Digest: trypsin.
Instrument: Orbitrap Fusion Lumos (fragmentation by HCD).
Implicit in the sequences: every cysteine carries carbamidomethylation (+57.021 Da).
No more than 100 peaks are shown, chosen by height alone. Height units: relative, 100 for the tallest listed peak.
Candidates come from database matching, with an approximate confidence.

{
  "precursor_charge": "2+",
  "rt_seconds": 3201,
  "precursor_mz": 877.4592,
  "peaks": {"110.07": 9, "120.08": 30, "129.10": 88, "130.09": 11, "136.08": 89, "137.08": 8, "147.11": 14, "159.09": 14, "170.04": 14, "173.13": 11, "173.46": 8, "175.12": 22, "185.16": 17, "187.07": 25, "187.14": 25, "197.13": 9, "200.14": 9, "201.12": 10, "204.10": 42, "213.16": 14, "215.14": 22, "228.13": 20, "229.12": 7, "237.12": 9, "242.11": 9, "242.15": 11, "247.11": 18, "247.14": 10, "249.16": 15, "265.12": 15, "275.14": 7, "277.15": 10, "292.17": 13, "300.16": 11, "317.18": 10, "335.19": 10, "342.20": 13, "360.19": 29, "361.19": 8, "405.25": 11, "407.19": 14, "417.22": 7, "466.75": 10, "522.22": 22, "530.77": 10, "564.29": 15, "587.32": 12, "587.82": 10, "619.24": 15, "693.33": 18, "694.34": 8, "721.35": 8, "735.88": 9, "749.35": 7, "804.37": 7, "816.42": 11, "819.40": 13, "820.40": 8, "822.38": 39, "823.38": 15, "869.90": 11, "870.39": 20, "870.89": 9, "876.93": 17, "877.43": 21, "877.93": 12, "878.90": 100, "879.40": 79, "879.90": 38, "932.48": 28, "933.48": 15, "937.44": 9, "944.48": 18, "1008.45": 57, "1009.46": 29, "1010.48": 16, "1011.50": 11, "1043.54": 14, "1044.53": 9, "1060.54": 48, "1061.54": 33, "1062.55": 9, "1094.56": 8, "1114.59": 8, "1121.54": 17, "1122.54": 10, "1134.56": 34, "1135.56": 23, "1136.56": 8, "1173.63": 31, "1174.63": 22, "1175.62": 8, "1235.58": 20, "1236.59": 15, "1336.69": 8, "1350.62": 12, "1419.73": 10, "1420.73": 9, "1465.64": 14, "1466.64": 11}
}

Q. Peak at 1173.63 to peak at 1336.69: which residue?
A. Measured gap 163.06 versus residue mass 163.06: a match to tyrosine (Y).

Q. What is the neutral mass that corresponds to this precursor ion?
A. 1752.904 Da, which is the difference m/z − 1.00728 multiplied by 2.

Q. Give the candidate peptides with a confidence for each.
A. KYIADNNIQLYTINA
Confidence: confident, 99%
Alternative assignments: none in contention

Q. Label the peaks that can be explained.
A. y2 204.10; y3 317.18; b2 292.17; b3 405.25; b7 819.40; b8 932.48; b8++ 466.75; b9 1060.54; b9++ 530.77; b10 1173.63; b10++ 587.32; b11 1336.69; y2-NH3 187.07; y3-NH3 300.16; b2-NH3 275.14; b12-H2O 1419.73; imm. Y 136.08; imm. Y iso1 137.08; b10++ iso1 587.82; b7 iso1 820.40; b8 iso1 933.48; b9 iso1 1061.54; b9 iso2 1062.55; b10 iso1 1174.63; b10 iso2 1175.62; b12-H2O iso1 1420.73